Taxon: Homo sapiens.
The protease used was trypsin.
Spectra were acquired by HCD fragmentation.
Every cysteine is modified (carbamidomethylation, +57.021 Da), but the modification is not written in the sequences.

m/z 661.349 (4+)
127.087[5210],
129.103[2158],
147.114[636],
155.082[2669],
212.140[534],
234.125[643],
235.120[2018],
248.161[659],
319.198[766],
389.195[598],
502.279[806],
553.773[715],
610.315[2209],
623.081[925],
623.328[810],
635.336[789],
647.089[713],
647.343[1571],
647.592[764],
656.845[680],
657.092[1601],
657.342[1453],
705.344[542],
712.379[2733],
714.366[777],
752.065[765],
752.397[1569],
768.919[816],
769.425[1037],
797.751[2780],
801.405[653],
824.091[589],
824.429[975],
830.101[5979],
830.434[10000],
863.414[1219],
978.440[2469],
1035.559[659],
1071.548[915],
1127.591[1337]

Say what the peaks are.
a2	127.087
y1-H2O	129.103
y1	147.114
b2	155.082
b3-H2O	234.125
int. PH	235.120
y2	248.161
y3	319.198
b4	389.195
b5	502.279
y10^2+	553.773
y11^2+	610.315
y23^4+	647.089
y23^4+ M+1	647.343
y23^4+ M+2	647.592
p-H2O^4+	656.845
p-NH3^4+	657.092
p-NH3^4+ M+1	657.342
y6	705.344
b13^2+	712.379
y19^3+	714.366
y20^3+	752.065
y20^3+ M+1	752.397
b14^2+	768.919
b14^2+ M+1	769.425
y21^3+	797.751
y22^3+	830.101
y22^3+ M+1	830.434
y8	863.414
y9	978.440
y20^2+	1127.591

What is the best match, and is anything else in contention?
GPPHLQIRPPSQDLKDGTQEEATK
Certainty: 99%